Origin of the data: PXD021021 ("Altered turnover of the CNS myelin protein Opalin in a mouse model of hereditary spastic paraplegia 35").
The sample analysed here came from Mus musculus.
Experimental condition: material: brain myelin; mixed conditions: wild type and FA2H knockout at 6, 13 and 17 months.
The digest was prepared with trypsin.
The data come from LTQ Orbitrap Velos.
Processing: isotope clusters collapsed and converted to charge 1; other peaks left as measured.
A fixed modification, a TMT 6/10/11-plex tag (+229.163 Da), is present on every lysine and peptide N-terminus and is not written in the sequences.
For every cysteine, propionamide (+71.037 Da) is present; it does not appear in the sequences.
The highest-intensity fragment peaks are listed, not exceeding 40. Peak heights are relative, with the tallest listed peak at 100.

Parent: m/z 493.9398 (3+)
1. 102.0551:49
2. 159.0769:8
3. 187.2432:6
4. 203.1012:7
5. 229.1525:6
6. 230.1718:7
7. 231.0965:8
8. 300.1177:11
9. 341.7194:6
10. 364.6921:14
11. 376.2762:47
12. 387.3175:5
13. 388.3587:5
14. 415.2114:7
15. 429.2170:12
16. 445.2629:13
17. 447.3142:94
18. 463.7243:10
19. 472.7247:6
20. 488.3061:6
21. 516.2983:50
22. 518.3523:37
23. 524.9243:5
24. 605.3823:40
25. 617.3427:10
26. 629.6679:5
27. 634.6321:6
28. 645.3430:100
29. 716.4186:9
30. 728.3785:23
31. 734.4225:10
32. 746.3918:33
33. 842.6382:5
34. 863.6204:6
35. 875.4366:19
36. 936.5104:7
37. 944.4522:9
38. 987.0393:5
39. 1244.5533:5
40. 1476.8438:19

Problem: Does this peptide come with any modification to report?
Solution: Negative.

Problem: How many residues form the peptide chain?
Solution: The peptide is 11 residues long.

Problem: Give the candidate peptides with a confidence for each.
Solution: AGSAETESAAK 0.99

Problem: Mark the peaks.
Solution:
ion	m/z
y1	376.2762
y2	447.3142
y3	518.3523
y4	605.3823
y5	734.4225
b3	445.2629
b4	516.2983
b5	645.3430
b6	746.3918
b7	875.4366
y5-H2O	716.4186
b6-H2O	728.3785
b8-H2O	944.4522
a4	488.3061
internal-SA	159.0769
internal-ET-CO	203.1012
internal-ET	231.0965
Imm-E	102.0551
whole tag	230.1718

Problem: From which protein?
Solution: Neuromodulin (Gap43, P06837), residues 126 to 136.

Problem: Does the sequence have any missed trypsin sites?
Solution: No missed cleavages.

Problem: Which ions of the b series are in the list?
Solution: b3, b4, b5, b6 and b7.